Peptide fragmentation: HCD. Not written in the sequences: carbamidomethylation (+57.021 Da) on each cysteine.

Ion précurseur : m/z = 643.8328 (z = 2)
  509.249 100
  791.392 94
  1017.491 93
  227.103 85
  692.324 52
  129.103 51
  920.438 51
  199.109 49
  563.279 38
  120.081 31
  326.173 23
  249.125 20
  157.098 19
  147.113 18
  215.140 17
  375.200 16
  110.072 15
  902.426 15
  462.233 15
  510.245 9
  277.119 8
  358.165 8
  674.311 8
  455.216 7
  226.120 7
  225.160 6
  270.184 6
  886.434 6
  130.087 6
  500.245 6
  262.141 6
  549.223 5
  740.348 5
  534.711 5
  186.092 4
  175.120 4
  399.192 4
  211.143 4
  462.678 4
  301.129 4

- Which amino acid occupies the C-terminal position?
  K = lysine.

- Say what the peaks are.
  147.113 y1, 375.200 y4, 462.233 y5, 563.279 y6, 692.324 y7, 791.392 y8, 920.438 y9, 1017.491 y10, 509.249 y10++, 157.098 b2, 270.184 b3, 130.087 y1-NH3, 674.311 y7-H2O, 902.426 y9-H2O, 500.245 y10-H2O++, 129.103 a2, 199.109 internal PE-CO, 211.143 internal IP, 227.103 internal PE, 326.173 internal PEV, 358.165 internal EVE, 455.216 internal PEVE

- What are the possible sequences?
  GVIPEVETSGGNK
Certainty: confident

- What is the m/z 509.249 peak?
  For m/z 509.249, the assignment is y10++: the last 10 residues (PEVETSGGNK), charge 2+.

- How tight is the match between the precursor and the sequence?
  The theoretical m/z is 643.8330, which gives an error of -0.3 ppm.